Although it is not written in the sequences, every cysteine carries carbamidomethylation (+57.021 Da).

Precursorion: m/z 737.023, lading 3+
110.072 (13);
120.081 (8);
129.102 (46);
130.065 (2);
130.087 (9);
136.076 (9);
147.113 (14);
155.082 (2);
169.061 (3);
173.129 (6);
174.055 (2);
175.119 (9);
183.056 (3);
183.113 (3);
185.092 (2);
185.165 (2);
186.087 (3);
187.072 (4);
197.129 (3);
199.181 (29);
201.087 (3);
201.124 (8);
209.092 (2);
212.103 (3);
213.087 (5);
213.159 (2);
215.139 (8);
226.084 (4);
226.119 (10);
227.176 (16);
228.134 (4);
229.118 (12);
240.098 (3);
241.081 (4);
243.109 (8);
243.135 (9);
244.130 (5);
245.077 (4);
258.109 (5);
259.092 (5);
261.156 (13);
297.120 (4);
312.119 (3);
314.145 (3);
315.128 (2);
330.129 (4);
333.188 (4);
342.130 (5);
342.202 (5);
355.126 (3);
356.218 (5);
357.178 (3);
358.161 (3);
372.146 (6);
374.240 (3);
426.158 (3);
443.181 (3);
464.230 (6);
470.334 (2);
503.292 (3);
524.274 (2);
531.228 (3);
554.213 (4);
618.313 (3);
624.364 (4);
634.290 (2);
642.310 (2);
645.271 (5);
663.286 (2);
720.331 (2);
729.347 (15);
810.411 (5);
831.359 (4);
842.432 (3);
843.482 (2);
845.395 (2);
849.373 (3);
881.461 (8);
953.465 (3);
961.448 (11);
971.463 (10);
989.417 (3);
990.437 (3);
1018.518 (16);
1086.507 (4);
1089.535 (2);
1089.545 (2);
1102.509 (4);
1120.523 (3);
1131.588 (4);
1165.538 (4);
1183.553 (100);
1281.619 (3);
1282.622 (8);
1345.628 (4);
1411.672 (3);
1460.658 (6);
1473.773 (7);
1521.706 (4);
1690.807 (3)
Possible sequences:
#1 ILEEANQEVPDELHQMASR (99%)
Modified residues: none
Chemical formula: C92H149N27O34S
Monoisotopic mass: 2208.0481 Da
Explained intensity: 38%
Backbone bonds with an ion: 11 of 18
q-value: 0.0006
Measured neutral mass: 2208.047 Da
What each peak is: 110.072 = immonium H; 175.119 = y1; 199.181 = a2; 227.176 = b2; 312.119 = internal EEA-H2O; 314.145 = internal ANQ; 330.129 = internal EEA; 333.188 = y3; 342.130 = internal PDE; 356.218 = b3; 357.178 = internal QEV; 358.161 = internal DEL; 464.230 = y4; 720.331 = internal PDELHQ; 729.347 = y6; 842.432 = y7; 953.465 = y8-H2O; 1086.507 = y9; 1165.538 = y10-H2O; 1183.553 = y10; 1282.622 = y11; 1411.672 = y12; 1521.706 = y13-H2O
Apparently also in the isolation window: EGAGPHNWGTLKDDIDELNK, 3+, precursor 737.02. Ions: 147.113 = y1; 187.072 = b2; 258.109 = b3; 261.156 = y2; 315.128 = b4; 374.240 = y3; 618.313 = y5; 663.286 = b7; 961.448 = y8; 1089.545 = y9; 1120.523 = b11

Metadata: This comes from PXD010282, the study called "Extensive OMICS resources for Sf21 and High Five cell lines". Organisms in this study: Spodoptera frugiperda and Trichoplusia ni. Conditions of this sample: strain: Sf21; material: cells; extract: tryptic peptides, high pH reversed-phase prefractionated; method: MaxQuant Andromeda peak list, HCD FTMS. Peptides were produced with trypsin as the protease. Peaks come from MaxQuant's processed lists, in which most multiply charged fragments are given as 1+.